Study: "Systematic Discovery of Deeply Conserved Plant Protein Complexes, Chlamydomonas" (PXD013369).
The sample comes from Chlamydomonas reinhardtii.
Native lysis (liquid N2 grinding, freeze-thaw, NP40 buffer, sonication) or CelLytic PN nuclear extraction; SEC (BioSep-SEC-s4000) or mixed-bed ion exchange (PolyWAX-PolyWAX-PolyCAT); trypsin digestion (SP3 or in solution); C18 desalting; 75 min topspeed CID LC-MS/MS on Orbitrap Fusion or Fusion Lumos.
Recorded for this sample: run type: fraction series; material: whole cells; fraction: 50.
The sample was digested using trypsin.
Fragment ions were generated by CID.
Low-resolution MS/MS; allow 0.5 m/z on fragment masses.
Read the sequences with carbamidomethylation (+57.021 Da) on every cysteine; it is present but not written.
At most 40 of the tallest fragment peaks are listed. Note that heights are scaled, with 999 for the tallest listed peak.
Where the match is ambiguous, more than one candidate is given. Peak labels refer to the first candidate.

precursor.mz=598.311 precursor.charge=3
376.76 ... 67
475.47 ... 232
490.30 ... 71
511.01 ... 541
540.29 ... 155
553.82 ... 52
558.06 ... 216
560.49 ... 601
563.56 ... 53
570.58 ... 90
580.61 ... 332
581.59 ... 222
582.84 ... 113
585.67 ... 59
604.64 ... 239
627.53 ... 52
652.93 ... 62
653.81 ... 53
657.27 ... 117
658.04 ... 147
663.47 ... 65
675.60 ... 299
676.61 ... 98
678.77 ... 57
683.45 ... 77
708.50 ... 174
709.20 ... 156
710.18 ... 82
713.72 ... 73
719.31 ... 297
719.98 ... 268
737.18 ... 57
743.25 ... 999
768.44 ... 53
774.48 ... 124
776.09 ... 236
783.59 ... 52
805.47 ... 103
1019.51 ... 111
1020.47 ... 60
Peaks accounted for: [(604.64, "y5"), (627.53, "y12-18(2+)"), (652.93, "b12(2+)"), (675.60, "y6"), (676.61, "y6 13C"), (774.48, "y7"), (1019.51, "b9"), (1020.47, "b9 13C")]
Top candidate: RYDSELLAAVADINSR (fairly high)
Formula: C76H125N23O27; Cleavages seen: 4 of 15; From protein: Glycosyl transferase CAP10 domain-containing protein (CHLRE_08g380650v5, A0A2K3DI04); Residues: 299-314